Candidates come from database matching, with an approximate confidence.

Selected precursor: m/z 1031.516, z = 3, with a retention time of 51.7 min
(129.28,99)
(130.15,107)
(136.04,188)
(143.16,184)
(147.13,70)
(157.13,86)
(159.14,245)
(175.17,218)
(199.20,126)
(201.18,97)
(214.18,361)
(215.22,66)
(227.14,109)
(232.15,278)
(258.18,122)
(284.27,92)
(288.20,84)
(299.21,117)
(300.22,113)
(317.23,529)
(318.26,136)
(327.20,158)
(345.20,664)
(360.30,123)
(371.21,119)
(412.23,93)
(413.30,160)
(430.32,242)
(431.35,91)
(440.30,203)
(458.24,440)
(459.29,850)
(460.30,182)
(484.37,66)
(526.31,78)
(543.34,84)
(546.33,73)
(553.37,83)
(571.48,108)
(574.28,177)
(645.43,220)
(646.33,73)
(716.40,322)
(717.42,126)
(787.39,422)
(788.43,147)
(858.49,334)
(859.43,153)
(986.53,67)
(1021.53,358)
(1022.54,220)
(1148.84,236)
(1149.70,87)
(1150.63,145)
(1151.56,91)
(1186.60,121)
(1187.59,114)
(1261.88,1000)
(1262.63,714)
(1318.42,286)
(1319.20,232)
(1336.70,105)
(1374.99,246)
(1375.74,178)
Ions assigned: {"imm Y": 136.04, "a2": 147.13, "b2-H2O or y1-H2O": 157.13, "imm W": 159.14, "y1": 175.17, "b3-H2O": 214.18, "b3": 232.15, "a4": 317.23, "b4-H2O": 327.20, "b4": 345.20, "y3": 360.30, "b5-H2O": 440.30, "b5": 458.24, "y4": 459.29, "y4 isotope": 460.30, "a6": 543.34, "b6-H2O": 553.37, "b6": 571.48, "y5": 574.28, "y6": 645.43, "y6 isotope": 646.33, "y7": 716.40, "y7 isotope": 717.42, "y8": 787.39, "y8 isotope": 788.43, "y9": 858.49, "y9 isotope": 859.43, "y10": 1021.53, "y10 isotope": 1022.54, "y20 2+": 1148.84, "y11": 1150.63, "y11 isotope": 1151.56, "y22 2+": 1261.88, "y23 2+": 1318.42, "y12": 1336.70, "y24 2+": 1374.99}
Leading candidate: SSGIILPEYRLPTEAEWEYAAAADVGQR [secure]
Modifications: none
Calculated mass: 3091.5251 Da
Explained intensity: 71%
Bonds covered: 16 of 27

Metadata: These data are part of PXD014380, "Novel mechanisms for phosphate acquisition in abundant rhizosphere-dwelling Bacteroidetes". Sample origin: Flavobacterium sp. 316. Experimental condition: strain: DSM2064 (UW101); treatment: phosphate replete; dose: 1.4 mM KH2PO4; medium: Minimal A medium with glucose. Peptides were produced with trypsin as the protease. Instrument used: Orbitrap Fusion ETD. Low-resolution MS/MS; allow 0.5 m/z on fragment masses.